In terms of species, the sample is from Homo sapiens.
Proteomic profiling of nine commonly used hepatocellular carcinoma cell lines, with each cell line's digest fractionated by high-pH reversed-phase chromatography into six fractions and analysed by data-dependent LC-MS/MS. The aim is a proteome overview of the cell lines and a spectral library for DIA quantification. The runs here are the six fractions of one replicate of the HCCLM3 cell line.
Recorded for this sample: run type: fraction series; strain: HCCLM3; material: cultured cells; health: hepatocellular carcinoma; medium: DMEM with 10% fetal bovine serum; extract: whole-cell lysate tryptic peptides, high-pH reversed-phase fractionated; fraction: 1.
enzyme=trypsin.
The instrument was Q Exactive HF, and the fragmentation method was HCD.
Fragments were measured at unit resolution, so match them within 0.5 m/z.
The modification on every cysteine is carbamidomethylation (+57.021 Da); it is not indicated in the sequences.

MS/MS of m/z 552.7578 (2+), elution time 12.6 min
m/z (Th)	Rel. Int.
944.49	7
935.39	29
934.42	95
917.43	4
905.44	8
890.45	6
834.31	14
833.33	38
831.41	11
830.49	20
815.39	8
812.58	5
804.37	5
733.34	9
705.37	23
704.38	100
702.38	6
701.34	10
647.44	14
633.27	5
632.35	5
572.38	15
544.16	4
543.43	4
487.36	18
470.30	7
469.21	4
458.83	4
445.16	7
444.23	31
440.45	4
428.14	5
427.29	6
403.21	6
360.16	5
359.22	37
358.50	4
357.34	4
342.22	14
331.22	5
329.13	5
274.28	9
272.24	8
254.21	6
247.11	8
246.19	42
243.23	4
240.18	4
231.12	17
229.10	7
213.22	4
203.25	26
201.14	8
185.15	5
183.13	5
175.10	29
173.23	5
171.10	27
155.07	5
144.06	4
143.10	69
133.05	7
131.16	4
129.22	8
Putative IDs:
  AVTEGCQPSR, high, 99%
PTMs: only the fixed ones; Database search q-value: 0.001; Source protein: Filamin-B (FLNB, O75369); Species: Homo sapiens; Observed mass: 1103.501 Da; Specificity: one end was not made by the enzyme
Fragment assignments: 143.10 a2, 171.10 b2, 175.10 y1, 254.21 b3-H2O, 272.24 b3, 342.22 y3-NH3, 359.22 y3, 360.16 y3 13C, 469.21 y4-H2O, 470.30 y4-NH3, 487.36 y4, 647.44 y5, 704.38 y6, 705.37 y6 13C, 815.39 y7-H2O or a8, 833.33 y7, 834.31 y7 13C, 917.43 y8-NH3, 934.42 y8, 935.39 y8 13C